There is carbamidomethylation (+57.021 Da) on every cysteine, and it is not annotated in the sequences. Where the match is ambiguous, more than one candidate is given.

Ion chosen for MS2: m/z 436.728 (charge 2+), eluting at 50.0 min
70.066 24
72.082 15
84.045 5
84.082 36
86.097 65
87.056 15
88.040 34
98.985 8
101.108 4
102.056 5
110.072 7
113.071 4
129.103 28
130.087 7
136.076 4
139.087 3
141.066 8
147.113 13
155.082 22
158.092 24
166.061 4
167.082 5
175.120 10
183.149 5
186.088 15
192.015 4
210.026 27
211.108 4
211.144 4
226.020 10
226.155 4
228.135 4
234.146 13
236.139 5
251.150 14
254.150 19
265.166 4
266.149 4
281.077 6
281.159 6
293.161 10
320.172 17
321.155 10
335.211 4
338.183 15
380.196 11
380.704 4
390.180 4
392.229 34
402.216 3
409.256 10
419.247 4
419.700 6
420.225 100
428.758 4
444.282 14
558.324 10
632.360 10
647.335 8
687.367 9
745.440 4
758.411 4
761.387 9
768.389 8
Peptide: NAENPISK (0.99)
PTMs: none; Formula: C36H61N11O14; Calculated monoisotopic mass: 871.4399 Da; Intensity explained: 36%; Bond coverage: 6 of 7; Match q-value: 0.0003; Protein match: Vacuolar transporter chaperone complex subunit 4 (VTC4, P47075); Measured neutral mass: 871.441 Da; Order not shown by the fragments: P5-I6
Matched peaks:
86.097: immonium L/I
84.082: immonium K-NH3
129.103: y1-H2O
70.066: immonium P
158.092: a2
87.056: a1
186.088: b2
444.282: y4
234.146: y2
147.113: y1
558.324: y5
687.367: y6
130.087: y1-NH3
84.045: immonium E-H2O
102.056: immonium E
758.411: y7
101.108: immonium K

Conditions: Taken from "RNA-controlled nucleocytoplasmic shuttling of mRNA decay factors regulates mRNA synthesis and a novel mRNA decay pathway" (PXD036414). Organism: Saccharomyces cerevisiae. Experimental condition: treatment: anti-FLAG pull-down (bait Xrn1-FLAG); extract: SDS-PAGE in-gel tryptic digest. Protein digestion was performed with trypsin. Fragmentation: HCD; instrument: Q Exactive.